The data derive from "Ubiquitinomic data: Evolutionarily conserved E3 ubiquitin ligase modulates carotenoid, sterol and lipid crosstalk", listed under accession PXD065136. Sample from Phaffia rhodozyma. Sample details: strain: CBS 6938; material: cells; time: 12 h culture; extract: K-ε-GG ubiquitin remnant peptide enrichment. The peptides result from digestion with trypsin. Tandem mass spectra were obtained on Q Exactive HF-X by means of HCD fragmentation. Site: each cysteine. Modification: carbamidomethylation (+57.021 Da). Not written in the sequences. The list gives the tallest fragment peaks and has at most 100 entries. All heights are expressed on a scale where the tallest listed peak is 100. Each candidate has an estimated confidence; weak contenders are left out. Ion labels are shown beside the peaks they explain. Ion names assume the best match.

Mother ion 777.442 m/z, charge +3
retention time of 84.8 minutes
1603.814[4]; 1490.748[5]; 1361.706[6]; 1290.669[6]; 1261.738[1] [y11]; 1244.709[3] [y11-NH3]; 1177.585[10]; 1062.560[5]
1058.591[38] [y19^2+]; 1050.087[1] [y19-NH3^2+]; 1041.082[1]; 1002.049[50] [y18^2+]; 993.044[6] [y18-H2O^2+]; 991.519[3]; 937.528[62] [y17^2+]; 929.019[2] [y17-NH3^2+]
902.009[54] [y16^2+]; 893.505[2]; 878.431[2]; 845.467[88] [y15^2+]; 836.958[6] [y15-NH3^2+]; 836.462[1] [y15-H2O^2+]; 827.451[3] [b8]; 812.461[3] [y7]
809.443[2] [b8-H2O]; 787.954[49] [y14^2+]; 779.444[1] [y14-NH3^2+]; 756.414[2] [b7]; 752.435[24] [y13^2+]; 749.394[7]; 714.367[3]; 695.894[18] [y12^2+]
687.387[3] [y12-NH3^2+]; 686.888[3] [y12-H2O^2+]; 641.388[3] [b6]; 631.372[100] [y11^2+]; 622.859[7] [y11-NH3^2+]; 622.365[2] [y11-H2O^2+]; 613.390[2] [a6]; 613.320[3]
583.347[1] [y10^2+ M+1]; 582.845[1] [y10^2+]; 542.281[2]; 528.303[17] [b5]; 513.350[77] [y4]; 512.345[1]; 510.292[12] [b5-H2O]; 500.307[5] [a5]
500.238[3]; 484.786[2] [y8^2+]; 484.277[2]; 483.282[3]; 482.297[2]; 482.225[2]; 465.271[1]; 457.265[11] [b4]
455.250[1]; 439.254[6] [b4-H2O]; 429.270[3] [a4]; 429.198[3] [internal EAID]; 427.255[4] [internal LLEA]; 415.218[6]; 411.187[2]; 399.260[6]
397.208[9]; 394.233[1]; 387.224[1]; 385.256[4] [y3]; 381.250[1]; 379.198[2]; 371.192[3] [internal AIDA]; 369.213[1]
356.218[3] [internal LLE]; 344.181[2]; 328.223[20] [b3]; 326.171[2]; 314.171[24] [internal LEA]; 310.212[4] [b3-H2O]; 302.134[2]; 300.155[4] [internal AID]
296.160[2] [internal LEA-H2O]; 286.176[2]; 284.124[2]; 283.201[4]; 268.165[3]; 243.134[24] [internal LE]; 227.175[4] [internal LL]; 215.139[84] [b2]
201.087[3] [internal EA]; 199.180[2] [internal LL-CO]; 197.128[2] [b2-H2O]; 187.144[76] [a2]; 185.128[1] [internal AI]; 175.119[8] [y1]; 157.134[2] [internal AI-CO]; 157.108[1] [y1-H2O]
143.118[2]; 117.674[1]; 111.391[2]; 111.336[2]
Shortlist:
1) TLLEAIDAIEPPVRPSDKPLR, high
Mods: none | Molecular formula: C104H176N28O32 | Intensity explained: 88% | Cleavages seen: 15 of 20 | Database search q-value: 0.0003 | Residues whose order the peaks leave open: T1-L2, P12-V13, P15-D17, P19-L20